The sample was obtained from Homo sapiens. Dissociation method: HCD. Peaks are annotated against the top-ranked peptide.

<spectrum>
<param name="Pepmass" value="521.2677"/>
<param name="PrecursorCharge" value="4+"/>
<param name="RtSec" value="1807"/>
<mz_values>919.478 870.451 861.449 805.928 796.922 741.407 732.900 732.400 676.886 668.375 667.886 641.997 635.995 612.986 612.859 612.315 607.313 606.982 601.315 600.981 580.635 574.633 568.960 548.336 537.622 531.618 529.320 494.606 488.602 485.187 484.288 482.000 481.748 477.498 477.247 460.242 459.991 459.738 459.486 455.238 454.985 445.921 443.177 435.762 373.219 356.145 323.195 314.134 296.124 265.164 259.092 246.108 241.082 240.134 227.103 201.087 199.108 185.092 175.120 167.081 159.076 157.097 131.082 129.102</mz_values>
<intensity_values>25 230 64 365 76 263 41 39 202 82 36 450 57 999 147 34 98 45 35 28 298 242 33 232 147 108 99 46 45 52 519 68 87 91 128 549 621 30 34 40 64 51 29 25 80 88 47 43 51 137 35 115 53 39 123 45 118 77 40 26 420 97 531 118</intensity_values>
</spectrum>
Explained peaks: y1 +R at 175.120, y3 +PT at 373.219, y4 +R at 529.320, y4++ at 265.164, y7++ +ILD at 435.762, y8++ +P at 484.288, y8+++ at 323.195, y9++ +K at 548.336, y10++ +E at 612.859, y11++ +Q at 676.886, y12++ +E at 741.407, y12+++ at 494.606, y13++ +E at 805.928, y13+++ at 537.622, y14++ +E at 870.451, y14+++ at 580.635, y15+++ +P at 612.986, y15++++ at 459.991, y16+++ +S at 641.997, y16++++ at 481.748, b2 +SA at 159.076, b3 +S at 246.108, y11-H2O++ at 667.886, y11-NH3++ at 668.375, y12-H2O++ at 732.400, y12-NH3++ at 732.900, y13-H2O++ at 796.922, y14-H2O++ at 861.449, a2 at 131.082, int(SP-CO) at 157.097, int(SP-H2O) at 167.081, int(SP) at 185.092, int(PT) at 199.108, int(PE) at 227.103, int(EE-H2O) at 241.082, int(EE) at 259.092, int(SPE-H2O) at 296.124, int(SPE) at 314.134, int(PEE) at 356.145, int(SPEE) at 443.177, int(PEEE) at 485.187, y15++++ iso1 at 460.242, y16++++ iso1 at 482.000
Shortlist:
  SASPEEEQEKPILDRPTR [near certain, 99%]
Molecular formula: C87H144N26O33
Share of listed intensity explained: 85%
Backbone bonds with an ion: 13 of 17
From protein: SUZ RNA-binding domain-containing (SZRD1, Q7Z422)
Residues: 105-122
Protein's organism: Homo sapiens